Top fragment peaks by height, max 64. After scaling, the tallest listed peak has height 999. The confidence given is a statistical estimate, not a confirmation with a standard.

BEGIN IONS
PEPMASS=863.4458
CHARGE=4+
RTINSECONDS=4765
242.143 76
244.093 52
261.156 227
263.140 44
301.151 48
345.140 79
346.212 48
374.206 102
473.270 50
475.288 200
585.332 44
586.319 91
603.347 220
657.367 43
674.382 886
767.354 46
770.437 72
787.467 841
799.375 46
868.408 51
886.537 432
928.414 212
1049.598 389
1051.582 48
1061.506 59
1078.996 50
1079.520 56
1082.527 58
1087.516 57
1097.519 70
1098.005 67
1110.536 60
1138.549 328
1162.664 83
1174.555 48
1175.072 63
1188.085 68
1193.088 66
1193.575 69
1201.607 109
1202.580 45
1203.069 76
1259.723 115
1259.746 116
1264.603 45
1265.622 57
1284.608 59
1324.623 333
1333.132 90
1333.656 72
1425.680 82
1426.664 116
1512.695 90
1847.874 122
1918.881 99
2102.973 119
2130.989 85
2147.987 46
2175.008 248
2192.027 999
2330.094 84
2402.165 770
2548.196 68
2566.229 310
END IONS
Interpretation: GGETPSNREPLWTSKYDTTAPLYVLAQTLNK
Confidence: 99%
Mods: none
Elemental formula: C154H240N40O50
Monoisotopic mass: 3449.7467 Da
Explained intensity: 74%
Protein: alpha-amylase (SMACR_03618, A0A8S9A1M9)
Position in protein: 361-391
Measured neutral mass: 3449.754 Da
Order not fixed by the main ion series: G1-E3, P5-R8, P10-L11, K15-D17, T18-A20, P21-L22, T28-L29, N30-K31
Annotated peaks:
b20 2192.027
y6 674.382
y7 787.467
b22 2402.165
y8 886.537
y9 1049.598
b12 1324.623
b11 1138.549
b20-17 2175.008
y2 261.156
y5 603.347
b9 928.414
y4 475.288
b19-18 2102.973
y11 1259.746
internal-PLY 374.206
b17 1918.881
y5-17 586.319
b14 1512.695
b13 1425.680
b4 345.140
y7-17 770.437
b23-17 2548.196
b20-18^2+ 1087.516
b3 244.093
internal-AQT 301.151
b8 799.375
internal-YV 263.140
y5-18 585.332

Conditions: Biological source: Sordaria macrospora. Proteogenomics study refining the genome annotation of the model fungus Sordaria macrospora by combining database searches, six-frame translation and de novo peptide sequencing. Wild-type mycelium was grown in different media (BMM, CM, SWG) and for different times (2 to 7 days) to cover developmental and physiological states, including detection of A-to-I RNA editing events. Sample conditions: strain: R19027 (wild type); genotype: wild type; genome: PRJNA391581; material: mycelium; time: 7 days; medium: BMM liquid medium; method: trypsin digestion, pH 8. Digestion protease: trypsin.